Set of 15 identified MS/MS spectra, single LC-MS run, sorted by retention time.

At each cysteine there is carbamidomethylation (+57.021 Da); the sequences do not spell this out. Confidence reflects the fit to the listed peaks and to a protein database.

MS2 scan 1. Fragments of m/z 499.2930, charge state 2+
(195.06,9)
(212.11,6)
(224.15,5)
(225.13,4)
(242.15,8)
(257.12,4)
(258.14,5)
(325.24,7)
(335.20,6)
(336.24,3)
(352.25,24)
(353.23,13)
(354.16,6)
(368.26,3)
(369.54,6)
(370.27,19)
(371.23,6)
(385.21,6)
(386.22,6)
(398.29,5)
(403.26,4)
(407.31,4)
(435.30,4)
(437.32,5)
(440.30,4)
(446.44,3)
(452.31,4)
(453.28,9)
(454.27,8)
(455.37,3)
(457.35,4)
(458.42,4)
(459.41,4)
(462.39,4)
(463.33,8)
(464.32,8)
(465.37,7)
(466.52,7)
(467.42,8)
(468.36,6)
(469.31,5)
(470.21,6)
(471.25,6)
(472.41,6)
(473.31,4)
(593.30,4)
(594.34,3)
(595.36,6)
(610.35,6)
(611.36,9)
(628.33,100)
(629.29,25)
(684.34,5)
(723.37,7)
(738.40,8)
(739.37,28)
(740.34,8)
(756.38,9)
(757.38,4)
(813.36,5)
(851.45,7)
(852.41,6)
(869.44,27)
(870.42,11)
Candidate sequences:
  KLQPQQQK - very high
Modifications: none
Chemical formula: C43H76N14O13
Protein match: 40S ribosomal protein S21 (TCDM_00667, V5BWF3)
Position in protein: 139-146
Assignments:
mz,ion
224.15,b2-H2O
242.15,b2
257.12,y2-H2O
258.14,y2-NH3
352.25,b3-H2O
370.27,b3
371.23,b3 iso1
385.21,y3-H2O
386.22,y3-NH3
403.26,y3
467.42,b4
595.36,b5
610.35,y5-H2O
611.36,y5-NH3
628.33,y5
629.29,y5 iso1
723.37,b6
738.40,y6-H2O
739.37,y6-NH3
740.34,y6-NH3 iso1
756.38,y6
757.38,y6 iso1
851.45,b7
869.44,y7
870.42,y7 iso1

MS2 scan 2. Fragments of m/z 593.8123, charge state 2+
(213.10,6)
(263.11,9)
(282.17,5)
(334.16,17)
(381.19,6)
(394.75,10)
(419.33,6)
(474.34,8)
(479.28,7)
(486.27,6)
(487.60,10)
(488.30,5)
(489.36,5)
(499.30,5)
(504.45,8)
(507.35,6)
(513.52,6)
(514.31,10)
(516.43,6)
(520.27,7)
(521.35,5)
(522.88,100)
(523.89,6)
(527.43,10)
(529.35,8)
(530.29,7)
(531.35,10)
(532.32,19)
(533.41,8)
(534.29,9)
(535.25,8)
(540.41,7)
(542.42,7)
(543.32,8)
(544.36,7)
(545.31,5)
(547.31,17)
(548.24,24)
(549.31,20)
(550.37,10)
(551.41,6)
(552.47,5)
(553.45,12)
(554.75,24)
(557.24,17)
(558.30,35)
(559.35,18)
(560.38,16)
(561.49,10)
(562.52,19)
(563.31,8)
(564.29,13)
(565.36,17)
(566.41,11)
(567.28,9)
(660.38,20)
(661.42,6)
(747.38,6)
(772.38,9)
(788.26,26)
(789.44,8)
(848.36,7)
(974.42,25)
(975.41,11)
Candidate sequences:
  VISVQQNDAGR - very high
Modifications: none
Chemical formula: C48H83N17O18
Protein match: C3H1-type domain-containing protein (TCDM_04471, V5B0W6)
Position in protein: 416-426
Assignments:
mz,ion
213.10,b2
282.17,b3-H2O
394.75,y7 2+
514.31,y5-H2O
527.43,b5
532.32,y5
533.41,y5 iso1
660.38,y6
661.42,y6 iso1
974.42,y9
975.41,y9 iso1

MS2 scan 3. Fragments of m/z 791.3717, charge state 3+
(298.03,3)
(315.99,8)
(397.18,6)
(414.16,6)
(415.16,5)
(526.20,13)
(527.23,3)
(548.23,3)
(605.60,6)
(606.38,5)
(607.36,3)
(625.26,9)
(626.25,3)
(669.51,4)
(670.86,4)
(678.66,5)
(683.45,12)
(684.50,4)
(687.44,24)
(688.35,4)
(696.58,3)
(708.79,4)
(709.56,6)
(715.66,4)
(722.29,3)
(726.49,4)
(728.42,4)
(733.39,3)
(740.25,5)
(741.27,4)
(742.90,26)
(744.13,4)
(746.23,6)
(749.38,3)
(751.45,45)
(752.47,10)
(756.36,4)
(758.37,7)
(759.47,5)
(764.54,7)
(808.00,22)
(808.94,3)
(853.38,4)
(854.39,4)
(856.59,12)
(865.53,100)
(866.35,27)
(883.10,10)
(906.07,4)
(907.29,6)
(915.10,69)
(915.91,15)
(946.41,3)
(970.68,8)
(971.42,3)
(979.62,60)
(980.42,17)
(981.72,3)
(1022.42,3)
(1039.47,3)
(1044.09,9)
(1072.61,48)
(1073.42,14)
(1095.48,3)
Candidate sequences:
  EVGEEVDIQYDSTHSPATPAAR - very high
Modifications: none
Chemical formula: C100H154N28O39
Protein match: Uncharacterized protein (TCDM_08028, V5BD50)
Position in protein: 354-375
Assignments:
mz,ion
414.16,y4
526.20,b5-H2O
527.23,b5-H2O iso1
548.23,y11 2+
625.26,b6-H2O
626.25,b6-H2O iso1
683.45,y7
684.50,y7 iso1
687.44,y13 2+
751.45,y14 2+
758.37,b7
808.00,y15 2+
853.38,b8-H2O
856.59,y16-H2O 2+
865.53,y16 2+
915.10,y17 2+
979.62,y18 2+
1044.09,y19 2+
1072.61,y20 2+
1095.48,y11

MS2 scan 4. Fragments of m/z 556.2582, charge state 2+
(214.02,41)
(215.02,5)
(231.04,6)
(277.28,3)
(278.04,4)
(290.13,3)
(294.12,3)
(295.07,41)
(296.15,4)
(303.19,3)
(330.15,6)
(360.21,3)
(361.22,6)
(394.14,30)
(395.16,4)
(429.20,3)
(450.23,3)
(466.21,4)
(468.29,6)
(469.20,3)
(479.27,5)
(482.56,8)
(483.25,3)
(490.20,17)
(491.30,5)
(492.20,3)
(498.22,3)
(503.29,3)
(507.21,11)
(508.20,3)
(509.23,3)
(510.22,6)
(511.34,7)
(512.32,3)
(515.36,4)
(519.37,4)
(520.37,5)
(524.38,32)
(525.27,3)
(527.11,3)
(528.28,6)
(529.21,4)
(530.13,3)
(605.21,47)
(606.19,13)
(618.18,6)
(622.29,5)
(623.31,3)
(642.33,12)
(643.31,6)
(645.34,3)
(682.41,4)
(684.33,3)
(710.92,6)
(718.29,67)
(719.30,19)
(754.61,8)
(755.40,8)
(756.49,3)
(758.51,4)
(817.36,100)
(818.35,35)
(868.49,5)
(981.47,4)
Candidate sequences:
  FM(+15.99)VLDEADR - very high
Modifications: oxidation on M2
Chemical formula: C47H74N12O17S
Protein match: Probable eukaryotic initiation factor 4A (TCDM_00483, V5BS80)
Position in protein: 286-294
Assignments:
mz,ion
290.13,y2
295.07,b2
361.22,y3
394.14,b3
395.16,b3 iso1
479.27,a4
490.20,y4
491.30,y4 iso1
507.21,b4
508.20,b4 iso1
605.21,y5
606.19,y5 iso1
622.29,b5
718.29,y6
719.30,y6 iso1
817.36,y7
818.35,y7 iso1

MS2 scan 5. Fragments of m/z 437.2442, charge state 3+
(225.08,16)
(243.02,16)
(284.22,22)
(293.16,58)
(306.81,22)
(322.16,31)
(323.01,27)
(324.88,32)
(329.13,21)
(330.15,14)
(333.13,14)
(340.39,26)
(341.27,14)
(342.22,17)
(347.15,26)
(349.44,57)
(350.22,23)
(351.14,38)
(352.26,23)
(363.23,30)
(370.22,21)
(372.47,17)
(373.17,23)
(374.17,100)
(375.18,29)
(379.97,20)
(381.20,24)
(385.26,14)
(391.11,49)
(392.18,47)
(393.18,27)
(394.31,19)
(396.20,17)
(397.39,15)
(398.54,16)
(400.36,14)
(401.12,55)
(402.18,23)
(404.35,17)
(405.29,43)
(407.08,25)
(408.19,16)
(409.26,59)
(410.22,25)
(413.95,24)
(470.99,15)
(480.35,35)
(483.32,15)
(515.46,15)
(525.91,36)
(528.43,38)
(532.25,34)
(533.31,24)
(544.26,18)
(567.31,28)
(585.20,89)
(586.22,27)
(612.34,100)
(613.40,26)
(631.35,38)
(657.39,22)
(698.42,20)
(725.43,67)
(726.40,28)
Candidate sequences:
  KQILELFSGM(+15.99)K - high
Modifications: oxidation on M10
Chemical formula: C59H100N14O17S
Assignments:
mz,ion
293.16,y5 2+
306.81,b5 2+
342.22,a3
351.14,y3
363.23,b6 2+
370.22,b3
470.99,y8 2+
480.35,b8 2+
483.32,b4
585.20,y5
586.22,y5 iso1
612.34,b5
613.40,b5 iso1
698.42,y6
725.43,b6
726.40,b6 iso1

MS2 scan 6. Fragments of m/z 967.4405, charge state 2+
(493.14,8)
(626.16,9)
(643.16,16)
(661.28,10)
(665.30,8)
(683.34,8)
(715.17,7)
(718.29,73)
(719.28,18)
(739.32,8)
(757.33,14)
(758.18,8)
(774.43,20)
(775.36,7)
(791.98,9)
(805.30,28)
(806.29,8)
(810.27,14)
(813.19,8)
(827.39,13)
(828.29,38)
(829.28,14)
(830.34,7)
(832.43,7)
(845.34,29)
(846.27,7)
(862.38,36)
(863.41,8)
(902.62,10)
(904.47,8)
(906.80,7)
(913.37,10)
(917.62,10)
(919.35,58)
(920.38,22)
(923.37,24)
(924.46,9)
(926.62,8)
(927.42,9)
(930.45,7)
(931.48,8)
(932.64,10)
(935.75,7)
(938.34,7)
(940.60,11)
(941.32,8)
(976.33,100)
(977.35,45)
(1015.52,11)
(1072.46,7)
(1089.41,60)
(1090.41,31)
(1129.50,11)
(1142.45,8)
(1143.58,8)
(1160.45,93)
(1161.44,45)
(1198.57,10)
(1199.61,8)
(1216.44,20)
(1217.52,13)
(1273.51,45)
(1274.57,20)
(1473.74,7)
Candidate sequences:
  NACDSIIAIGGGSPQDCAK - very high
Modifications: only the fixed ones
Chemical formula: C77H128N24O30S2
Protein match: Alcohol dehydrogenase 4 (TCDM_02375, V5BRQ8)
Position in protein: 96-114
Assignments:
mz,ion
493.14,y4
643.16,b6-H2O
661.28,b6
718.29,y6
719.28,y6 iso1
757.33,b7-NH3
758.18,b7-NH3 iso1
774.43,b7
775.36,b7 iso1
805.30,y7
806.29,y7 iso1
827.39,b8-H2O
828.29,b8-NH3
829.28,b8-NH3 iso1
845.34,b8
846.27,b8 iso1
862.38,y8
863.41,y8 iso1
919.35,y9
920.38,y9 iso1
930.45,a9
941.32,b9-NH3
976.33,y10
977.35,y10 iso1
1015.52,b10
1089.41,y11
1090.41,y11 iso1
1129.50,b12
1142.45,y12-H2O
1160.45,y12
1161.44,y12 iso1
1198.57,b13-H2O
1199.61,b13-H2O iso1
1216.44,b13
1217.52,b13 iso1
1273.51,y13
1274.57,y13 iso1
1473.74,y15

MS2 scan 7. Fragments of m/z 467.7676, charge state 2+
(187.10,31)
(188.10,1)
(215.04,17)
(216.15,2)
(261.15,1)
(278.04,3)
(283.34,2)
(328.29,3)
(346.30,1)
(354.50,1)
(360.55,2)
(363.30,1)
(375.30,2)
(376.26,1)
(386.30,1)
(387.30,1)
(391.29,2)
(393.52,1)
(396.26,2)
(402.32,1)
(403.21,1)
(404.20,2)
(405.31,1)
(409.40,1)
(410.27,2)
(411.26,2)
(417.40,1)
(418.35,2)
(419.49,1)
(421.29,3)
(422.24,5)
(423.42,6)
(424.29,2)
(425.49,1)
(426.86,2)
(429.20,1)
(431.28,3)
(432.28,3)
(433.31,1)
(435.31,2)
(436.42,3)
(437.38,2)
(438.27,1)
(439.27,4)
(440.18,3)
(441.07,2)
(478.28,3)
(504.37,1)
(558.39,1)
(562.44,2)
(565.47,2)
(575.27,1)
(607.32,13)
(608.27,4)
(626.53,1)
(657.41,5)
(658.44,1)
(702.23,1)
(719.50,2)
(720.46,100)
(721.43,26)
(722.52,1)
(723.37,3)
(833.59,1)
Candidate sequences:
  TIIESIMK - very high
Modifications: none
Chemical formula: C41H75N9O13S
Protein match: Pyruvate dehydrogenase E1 component subunit beta (TCDM_03948, V5DIT8)
Position in protein: 267-274
Assignments:
mz,ion
187.10,a2
215.04,b2
278.04,y2
328.29,b3
439.27,b4-H2O
478.28,y4
607.32,y5
608.27,y5 iso1
657.41,b6
658.44,b6 iso1
720.46,y6
721.43,y6 iso1

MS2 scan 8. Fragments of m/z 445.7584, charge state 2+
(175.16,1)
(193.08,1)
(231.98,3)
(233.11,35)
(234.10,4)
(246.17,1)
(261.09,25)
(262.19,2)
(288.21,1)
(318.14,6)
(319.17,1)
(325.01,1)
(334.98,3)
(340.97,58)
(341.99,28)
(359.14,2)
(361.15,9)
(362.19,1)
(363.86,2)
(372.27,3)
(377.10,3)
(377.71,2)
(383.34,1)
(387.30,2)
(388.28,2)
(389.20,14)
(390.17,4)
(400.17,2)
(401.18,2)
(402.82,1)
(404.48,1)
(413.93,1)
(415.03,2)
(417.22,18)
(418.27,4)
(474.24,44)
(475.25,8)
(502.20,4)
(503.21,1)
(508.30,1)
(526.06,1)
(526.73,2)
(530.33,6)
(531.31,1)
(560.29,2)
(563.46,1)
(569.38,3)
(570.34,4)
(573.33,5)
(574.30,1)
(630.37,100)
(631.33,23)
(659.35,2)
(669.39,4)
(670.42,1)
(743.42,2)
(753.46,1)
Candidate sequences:
  FLGVLEGR - very high
Modifications: none
Chemical formula: C41H67N11O11
Protein match: Mitochondrial RNA-binding protein 2 (TCDM_14392, V5AY48)
Position in protein: 135-142
Assignments:
mz,ion
231.98,y2
233.11,a2
261.09,b2
318.14,b3
361.15,y3
362.19,y3 iso1
372.27,y7 2+
389.20,a4
417.22,b4
418.27,b4 iso1
474.24,y4
475.25,y4 iso1
530.33,b5
531.31,b5 iso1
573.33,y5
574.30,y5 iso1
630.37,y6
631.33,y6 iso1
659.35,b6
743.42,y7

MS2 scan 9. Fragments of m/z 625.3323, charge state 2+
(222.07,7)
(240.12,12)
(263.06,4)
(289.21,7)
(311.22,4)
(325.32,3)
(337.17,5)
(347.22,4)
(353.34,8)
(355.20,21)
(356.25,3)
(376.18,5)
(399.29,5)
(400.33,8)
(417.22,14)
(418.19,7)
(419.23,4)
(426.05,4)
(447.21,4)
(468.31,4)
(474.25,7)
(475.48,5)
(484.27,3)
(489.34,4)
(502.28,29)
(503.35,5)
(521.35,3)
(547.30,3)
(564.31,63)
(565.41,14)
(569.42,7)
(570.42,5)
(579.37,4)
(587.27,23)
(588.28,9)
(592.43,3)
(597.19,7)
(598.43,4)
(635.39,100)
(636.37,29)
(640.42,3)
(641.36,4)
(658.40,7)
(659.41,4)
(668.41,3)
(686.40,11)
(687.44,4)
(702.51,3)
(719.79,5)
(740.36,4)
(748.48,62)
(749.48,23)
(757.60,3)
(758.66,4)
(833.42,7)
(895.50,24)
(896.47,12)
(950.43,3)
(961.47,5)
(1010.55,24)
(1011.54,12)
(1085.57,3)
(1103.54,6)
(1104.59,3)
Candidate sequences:
  (-17.03)-QKDFLAFQAAK - very high
Modifications: cyclisation to pyroglutamate on the N-terminus
Chemical formula: C59H88N14O16
Assignments:
mz,ion
222.07,b2-H2O
240.12,b2
289.21,y3
337.17,b3-H2O
355.20,b3
356.25,b3 iso1
399.29,y4-H2O
400.33,y4-NH3
417.22,y4
474.25,a4
484.27,b4-H2O
502.28,b4
503.35,b4 iso1
547.30,y5-NH3
564.31,y5
565.41,y5 iso1
587.27,a5
635.39,y6
636.37,y6 iso1
658.40,a6
668.41,b6-H2O
686.40,b6
687.44,b6 iso1
748.48,y7
749.48,y7 iso1
833.42,b7
895.50,y8
896.47,y8 iso1
961.47,b8
1010.55,y9
1011.54,y9 iso1
1085.57,b10-H2O
1103.54,b10
1104.59,b10 iso1

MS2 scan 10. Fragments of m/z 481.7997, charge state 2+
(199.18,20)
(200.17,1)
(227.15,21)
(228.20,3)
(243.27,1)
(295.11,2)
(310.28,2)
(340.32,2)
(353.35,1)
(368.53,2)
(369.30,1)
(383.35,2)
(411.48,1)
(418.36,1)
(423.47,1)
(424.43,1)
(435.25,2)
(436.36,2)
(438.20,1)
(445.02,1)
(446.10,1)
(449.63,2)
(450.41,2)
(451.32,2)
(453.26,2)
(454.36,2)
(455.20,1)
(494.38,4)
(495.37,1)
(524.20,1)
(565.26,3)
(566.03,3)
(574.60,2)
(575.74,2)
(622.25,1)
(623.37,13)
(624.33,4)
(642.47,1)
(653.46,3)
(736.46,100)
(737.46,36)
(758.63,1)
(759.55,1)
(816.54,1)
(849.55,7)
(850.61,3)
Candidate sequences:
  ILLEAIYK - high
  IILEAIYK - very low
These differ only by I and L, which have the same mass.
Modifications: none
Chemical formula: C47H79N9O12
Assignments (best match):
mz,ion
199.18,a2
227.15,b2
310.28,y2
340.32,b3
494.38,y4
495.37,y4 iso1
623.37,y5
624.33,y5 iso1
653.46,b6
736.46,y6
737.46,y6 iso1
849.55,y7
850.61,y7 iso1

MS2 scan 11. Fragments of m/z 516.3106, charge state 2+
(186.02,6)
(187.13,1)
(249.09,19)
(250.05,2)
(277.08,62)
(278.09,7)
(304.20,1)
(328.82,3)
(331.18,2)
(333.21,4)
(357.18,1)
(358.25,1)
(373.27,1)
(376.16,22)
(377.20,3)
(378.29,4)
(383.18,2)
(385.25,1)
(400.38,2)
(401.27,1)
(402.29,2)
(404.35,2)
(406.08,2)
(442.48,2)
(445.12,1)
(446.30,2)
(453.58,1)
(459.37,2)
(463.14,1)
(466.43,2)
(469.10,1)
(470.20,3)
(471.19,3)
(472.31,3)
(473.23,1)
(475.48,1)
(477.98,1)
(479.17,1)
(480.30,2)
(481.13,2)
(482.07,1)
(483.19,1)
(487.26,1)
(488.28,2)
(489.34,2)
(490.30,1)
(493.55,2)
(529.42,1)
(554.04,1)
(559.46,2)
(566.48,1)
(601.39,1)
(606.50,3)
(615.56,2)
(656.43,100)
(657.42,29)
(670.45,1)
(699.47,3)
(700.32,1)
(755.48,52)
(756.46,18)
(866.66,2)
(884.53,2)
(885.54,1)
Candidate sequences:
  FEVPLISVK - very high
Modifications: none
Chemical formula: C50H82N10O13
Assignments:
mz,ion
249.09,a2
277.08,b2
328.82,y6 2+
333.21,y3
376.16,b3
377.20,b3 iso1
378.29,y7 2+
446.30,y4
656.43,y6
657.42,y6 iso1
699.47,b6
700.32,b6 iso1
755.48,y7
756.46,y7 iso1
884.53,y8

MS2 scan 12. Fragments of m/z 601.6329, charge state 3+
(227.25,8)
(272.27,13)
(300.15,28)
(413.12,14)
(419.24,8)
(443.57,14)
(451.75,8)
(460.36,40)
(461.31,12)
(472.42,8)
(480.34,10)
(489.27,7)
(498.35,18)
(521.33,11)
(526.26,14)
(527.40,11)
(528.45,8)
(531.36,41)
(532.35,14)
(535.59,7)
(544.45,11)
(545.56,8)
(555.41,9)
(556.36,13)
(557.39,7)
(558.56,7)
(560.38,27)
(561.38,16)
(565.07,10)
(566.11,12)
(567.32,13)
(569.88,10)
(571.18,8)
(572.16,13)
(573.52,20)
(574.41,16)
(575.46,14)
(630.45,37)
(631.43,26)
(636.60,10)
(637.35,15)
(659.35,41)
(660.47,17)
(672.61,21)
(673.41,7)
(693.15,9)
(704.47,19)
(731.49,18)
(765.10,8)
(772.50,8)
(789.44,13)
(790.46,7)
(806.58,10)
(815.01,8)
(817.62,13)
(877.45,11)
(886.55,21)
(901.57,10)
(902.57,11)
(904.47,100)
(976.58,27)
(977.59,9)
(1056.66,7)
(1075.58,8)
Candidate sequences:
  GDM(+15.99)VNQQIGDVVAWVR - high
Modifications: oxidation on M3
Chemical formula: C77H123N23O25S
Protein match: Prostaglandin F2alpha synthase (TCDM_00059, V5BT91)
Position in protein: 288-303
Assignments:
mz,ion
419.24,b4
460.36,y3
461.31,y3 iso1
480.34,b9 2+
531.36,y4
532.35,y4 iso1
572.16,y10 2+
630.45,y5
672.61,b13 2+
693.15,y12 2+
789.44,b7
790.46,b7 iso1
815.01,b15 2+
901.57,y8
902.57,b8

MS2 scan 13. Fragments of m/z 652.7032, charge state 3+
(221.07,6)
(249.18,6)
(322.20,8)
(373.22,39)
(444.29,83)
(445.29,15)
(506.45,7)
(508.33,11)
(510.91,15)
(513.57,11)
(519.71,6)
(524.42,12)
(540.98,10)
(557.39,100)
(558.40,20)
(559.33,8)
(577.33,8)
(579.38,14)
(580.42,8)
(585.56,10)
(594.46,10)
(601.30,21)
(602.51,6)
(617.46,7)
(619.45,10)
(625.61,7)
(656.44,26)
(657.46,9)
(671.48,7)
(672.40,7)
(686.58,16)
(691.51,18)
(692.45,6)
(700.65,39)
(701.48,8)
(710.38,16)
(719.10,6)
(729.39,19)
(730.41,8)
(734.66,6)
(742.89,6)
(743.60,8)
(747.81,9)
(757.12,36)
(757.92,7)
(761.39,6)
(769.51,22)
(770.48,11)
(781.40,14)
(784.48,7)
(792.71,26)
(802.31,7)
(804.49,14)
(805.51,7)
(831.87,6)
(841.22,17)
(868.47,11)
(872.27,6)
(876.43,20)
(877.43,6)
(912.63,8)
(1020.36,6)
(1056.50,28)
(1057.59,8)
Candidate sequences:
  FKPSPDGFPTILVLAPTR - very high
Modifications: none
Chemical formula: C93H146N22O24
Protein match: RNA helicase (TCDM_06371, V5BL56)
Position in protein: 178-195
Assignments:
mz,ion
373.22,y3 or b3
444.29,y4
445.29,y4 iso1
540.98,y10 2+
557.39,y5
558.40,y5 iso1
585.56,b11-H2O 2+
594.46,b11 2+
656.44,y6
657.46,y6 iso1
672.40,b6
691.51,b13-H2O 2+ or y13-H2O 2+
700.65,y13 2+ or b13 2+
729.39,b7
730.41,b7 iso1
757.12,b14 2+
769.51,y7
770.48,y7 iso1
792.71,y15 2+ or b15 2+
841.22,y16 2+ or b16 2+
876.43,b8
877.43,b8 iso1
1056.50,b10-H2O
1057.59,b10-H2O iso1

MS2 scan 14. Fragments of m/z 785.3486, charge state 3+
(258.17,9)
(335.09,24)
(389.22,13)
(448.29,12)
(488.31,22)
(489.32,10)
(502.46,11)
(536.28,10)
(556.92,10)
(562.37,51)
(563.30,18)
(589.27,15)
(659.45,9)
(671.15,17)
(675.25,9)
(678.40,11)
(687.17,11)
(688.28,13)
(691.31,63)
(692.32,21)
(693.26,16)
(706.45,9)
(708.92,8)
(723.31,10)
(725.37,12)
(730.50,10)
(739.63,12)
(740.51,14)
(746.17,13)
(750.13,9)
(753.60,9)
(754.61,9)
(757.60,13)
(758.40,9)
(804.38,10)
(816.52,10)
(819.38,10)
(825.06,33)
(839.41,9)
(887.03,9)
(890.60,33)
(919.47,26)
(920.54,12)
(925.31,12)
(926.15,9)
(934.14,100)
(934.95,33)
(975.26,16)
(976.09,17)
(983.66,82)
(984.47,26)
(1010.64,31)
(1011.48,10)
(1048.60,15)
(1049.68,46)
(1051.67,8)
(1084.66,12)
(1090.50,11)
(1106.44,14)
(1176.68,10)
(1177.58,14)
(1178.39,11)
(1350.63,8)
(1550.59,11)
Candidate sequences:
  DAAMVSMGTEIAEEDIENICR - very high
Modifications: only the fixed ones
Chemical formula: C94H156N26O38S3
Protein match: Nucleolar protein (TCDM_03142, V5BK67)
Position in protein: 218-238
Assignments:
mz,ion
258.17,b3
335.09,y2
389.22,b4
448.29,y3
488.31,b5
562.37,y4
563.30,y4 iso1
589.27,b12 2+ or y9 2+
688.28,b7-H2O
691.31,y5
692.32,y5 iso1
706.45,b7
746.17,y12 2+
804.38,y6
825.06,y14 2+
890.60,y15 2+
919.47,y7
920.54,y7 iso1
934.14,y16 2+
983.66,y17 2+
1010.64,b19 2+
1048.60,y8
1084.66,y19 2+
1090.50,b20 2+
1106.44,b11
1177.58,y9 or b12
1550.59,b15

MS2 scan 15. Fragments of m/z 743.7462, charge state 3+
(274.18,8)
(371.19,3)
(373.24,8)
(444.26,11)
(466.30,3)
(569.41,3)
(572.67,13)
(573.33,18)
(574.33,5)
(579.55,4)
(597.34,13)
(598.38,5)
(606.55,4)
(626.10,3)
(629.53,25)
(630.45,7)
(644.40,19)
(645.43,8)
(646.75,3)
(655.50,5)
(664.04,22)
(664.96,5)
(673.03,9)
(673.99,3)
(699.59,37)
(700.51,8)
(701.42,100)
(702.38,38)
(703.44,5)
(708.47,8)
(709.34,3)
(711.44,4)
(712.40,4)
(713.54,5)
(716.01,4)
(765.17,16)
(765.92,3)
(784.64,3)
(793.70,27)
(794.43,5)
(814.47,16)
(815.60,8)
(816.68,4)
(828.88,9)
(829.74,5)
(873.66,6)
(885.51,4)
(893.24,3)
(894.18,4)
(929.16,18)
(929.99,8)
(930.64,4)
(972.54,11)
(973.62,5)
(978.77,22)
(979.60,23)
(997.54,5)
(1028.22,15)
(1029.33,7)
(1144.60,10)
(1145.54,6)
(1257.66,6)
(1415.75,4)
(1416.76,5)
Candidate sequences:
  EGLALINGTQFISALGAEAVVR - very high
Modifications: none
Chemical formula: C99H165N27O31
Protein match: Histidine ammonia-lyase (TCDM_05967, V5BD20)
Position in protein: 94-115
Assignments:
mz,ion
274.18,y2
371.19,b4
373.24,y3
444.26,y4
466.30,b5-H2O
572.67,b11 2+
573.33,y5
574.33,y5 iso1
597.34,b6
598.38,b6 iso1
629.53,b12 2+
644.40,y6
645.43,y6 iso1
664.04,b13-H2O 2+
673.03,b13 2+
699.59,b14-H2O 2+
701.42,y7
702.38,y7 iso1
708.47,b14 2+
711.44,b7
765.17,b15 2+
793.70,b16 2+
814.47,y8
815.60,y8 iso1
828.88,b17 2+
873.66,y17 2+
885.51,y9
929.16,b19 2+
972.54,y10
973.62,y10 iso1
978.77,b20 2+
979.60,b10-H2O
997.54,b10
1028.22,b21 2+
1144.60,b11
1145.54,b11 iso1
1257.66,b12
1415.75,b14

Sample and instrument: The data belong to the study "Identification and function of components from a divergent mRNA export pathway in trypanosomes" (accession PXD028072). The origin of the sample is Trypanosoma cruzi Dm28c. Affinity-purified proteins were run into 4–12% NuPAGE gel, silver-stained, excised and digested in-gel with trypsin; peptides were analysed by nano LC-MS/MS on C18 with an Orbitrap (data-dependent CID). The sample: strain: Dm28c; treatment: pull-down bait TcSub2. Cleaved with trypsin. Acquired on LTQ Orbitrap XL ETD. The fragment scans are low resolution (about ±0.5 m/z).